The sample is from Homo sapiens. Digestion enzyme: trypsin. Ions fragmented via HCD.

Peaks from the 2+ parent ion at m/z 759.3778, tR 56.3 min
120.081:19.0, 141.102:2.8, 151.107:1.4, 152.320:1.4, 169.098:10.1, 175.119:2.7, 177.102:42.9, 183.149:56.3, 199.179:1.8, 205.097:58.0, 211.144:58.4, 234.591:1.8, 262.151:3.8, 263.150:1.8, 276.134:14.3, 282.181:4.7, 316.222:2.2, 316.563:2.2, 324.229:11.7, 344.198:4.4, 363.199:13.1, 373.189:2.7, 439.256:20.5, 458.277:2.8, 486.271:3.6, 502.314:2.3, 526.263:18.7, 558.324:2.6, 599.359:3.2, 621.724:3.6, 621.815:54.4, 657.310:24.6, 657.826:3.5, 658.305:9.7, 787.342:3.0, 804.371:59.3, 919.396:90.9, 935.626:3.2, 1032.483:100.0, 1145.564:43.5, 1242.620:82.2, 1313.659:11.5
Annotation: 120.081 = immonium F, 141.102 = AP-CO internal, 169.098 = AP internal, 175.119 = y1, 177.102 = a2, 183.149 = PL-CO internal, 205.097 = b2, 211.144 = PL internal, 262.151 = y2, 276.134 = b3, 282.181 = APL internal, 324.229 = PLL internal, 363.199 = y3, 373.189 = b4, 439.256 = PLLD internal, 458.277 = a5, 486.271 = b5, 526.263 = y4, 599.359 = b6, 621.815 = y10(2+), 657.310 = y5, 787.342 = y6-NH3, 804.371 = y6, 919.396 = y7, 1032.483 = y8, 1145.564 = y9, 1242.620 = y10, 1313.659 = y11
Peptide candidates:
1. GFAPLLDFMYTSR - 99%
PTMs: none | Theoretical neutral mass: 1516.7384 Da | Mass error: +1.7 ppm | Cleavages seen: 11 of 12 | From protein: B-cell CLL/lymphoma 6 member B protein (BCL6B, Q8N143) | Location: 88-100 | Observed mass: 1516.741 Da | Order not shown by the fragments: G1-F2